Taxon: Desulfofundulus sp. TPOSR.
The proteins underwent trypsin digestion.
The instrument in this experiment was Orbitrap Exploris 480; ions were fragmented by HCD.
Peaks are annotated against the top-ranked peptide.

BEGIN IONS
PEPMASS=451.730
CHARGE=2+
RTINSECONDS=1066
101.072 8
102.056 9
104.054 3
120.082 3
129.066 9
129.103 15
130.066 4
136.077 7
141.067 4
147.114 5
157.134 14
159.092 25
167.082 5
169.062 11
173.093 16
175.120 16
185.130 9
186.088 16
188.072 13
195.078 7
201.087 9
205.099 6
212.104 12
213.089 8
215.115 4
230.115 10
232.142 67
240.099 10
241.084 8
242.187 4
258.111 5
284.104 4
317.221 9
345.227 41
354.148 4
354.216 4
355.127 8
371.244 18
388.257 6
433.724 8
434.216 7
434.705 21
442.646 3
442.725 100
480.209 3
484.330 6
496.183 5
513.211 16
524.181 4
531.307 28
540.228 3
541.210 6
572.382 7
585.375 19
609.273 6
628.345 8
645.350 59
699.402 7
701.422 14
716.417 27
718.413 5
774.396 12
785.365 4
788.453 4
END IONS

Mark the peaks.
{"prec-H2O++": 442.725, "y2": 232.142, "y5": 645.350, "y3": 345.227, "y4": 531.307, "imm W": 159.092, "y1": 175.120, "y6": 774.396, "b2-H2O": 240.099, "a2": 230.115, "imm E": 102.056, "b3-NH3": 355.127, "a1": 101.072, "b2-NH3": 241.084, "b4-NH3": 541.210, "b2": 258.111, "y2-NH3": 215.115, "b4-H2O": 540.228}

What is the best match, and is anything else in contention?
{"QENWIGR": "99%"}

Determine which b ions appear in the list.
b2.

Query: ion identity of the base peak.
m/z 442.725 is assigned as prec-H2O++, that is, the whole peptide after loss of water.